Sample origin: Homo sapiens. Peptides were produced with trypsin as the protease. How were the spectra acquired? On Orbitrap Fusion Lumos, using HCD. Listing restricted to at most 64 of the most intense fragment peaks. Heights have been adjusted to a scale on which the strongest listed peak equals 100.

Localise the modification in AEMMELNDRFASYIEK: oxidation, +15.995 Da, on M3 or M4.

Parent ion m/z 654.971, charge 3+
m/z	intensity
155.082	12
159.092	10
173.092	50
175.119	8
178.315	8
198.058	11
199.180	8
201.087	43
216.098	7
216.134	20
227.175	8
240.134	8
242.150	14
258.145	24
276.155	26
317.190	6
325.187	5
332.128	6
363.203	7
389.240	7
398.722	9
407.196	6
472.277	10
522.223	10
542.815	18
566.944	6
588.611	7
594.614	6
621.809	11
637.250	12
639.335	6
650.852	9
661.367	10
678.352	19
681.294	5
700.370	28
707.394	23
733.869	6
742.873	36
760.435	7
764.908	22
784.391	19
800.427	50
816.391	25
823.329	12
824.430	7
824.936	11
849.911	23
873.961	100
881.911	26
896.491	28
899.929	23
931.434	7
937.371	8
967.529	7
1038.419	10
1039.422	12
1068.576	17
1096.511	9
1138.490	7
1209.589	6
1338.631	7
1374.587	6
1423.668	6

The site is M4: AEMM(ox)ELNDRFASYIEK. A fit to b3 at 332.128 and y13++ at 816.391 is obtained with M4 and not with M3.

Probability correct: 0.99
Peak identities: 173.09 is a2 | 201.09 is b2 | 258.15 is y2-H2O | 276.16 is y2 | 332.13 is b3 | 389.24 is y3 | 621.81 is y10++ | 639.34 is y5 | 678.35 is y11++ | 733.87 is y12-H2O++ | 742.87 is y12++ | 784.39 is y13-CH4SO++ | 816.39 is y13++ | 849.91 is y14-CH4SO++ | 881.91 is y14++
Probable co-eluting peptide: YPIEHGIITNWDDMEK (3+), giving 407.20 is y3 | 522.22 is y4 | 637.25 is y5 | 823.33 is y6 | 937.37 is y7 | 1038.42 is y8